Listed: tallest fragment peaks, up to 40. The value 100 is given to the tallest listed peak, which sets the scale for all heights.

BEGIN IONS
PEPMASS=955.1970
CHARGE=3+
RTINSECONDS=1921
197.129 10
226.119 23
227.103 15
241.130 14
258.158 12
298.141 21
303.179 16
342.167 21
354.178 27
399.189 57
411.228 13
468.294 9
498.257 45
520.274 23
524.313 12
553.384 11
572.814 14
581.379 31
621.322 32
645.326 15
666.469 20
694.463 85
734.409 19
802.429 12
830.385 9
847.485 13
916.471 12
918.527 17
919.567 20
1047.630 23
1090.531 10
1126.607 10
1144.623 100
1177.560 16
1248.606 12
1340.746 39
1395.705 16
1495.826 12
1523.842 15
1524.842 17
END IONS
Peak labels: 197.129 internal PV | 226.119 internal PQ | 227.103 internal PE | 241.130 b2-NH3 | 258.158 b2 | 298.141 internal PEA | 354.178 internal PQQ | 411.228 internal PEAL | 468.294 b4 | 520.274 y5 | 524.313 b9^2 | 553.384 a5 | 572.814 y11^2 | 581.379 b5 | 621.322 y6 | 666.469 a6 | 694.463 b6 | 734.409 y7 | 802.429 b15-NH3^2 | 847.485 y8 | 918.527 y9 | 919.567 b8 | 1047.630 b9 | 1126.607 y11-H2O | 1144.623 y11 | 1340.746 y13 | 1523.842 b14 | 1524.842 b14 iso1
Peptide call: TRPIILPQQFGGSQPVPEALLTGSQTK (99%)
Modified residues: none
Precursor mass error: +3.1 ppm
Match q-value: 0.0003
Protein: Biotin carboxyl carrier protein of acetyl-CoA carboxylase (accB, A0A0K2GC14)
Position in protein: 13-39
Precursor neutral mass: 2862.569 Da

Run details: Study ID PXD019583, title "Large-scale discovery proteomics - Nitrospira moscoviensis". The sample originates from Nitrospira moscoviensis. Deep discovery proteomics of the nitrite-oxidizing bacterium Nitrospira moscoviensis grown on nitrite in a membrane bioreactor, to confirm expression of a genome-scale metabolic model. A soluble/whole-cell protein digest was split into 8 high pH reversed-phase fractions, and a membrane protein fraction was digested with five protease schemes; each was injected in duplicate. Conditions of this sample: strain: M-1; genome: NZ_CP011801.1; material: cells; medium: NOB mineral salts medium with nitrite; setting: membrane bioreactor, steady state; extract: membrane protein fraction (DDM solubilised). The protein sample was treated with trypsin for digestion. Note that the instrument was Q Exactive.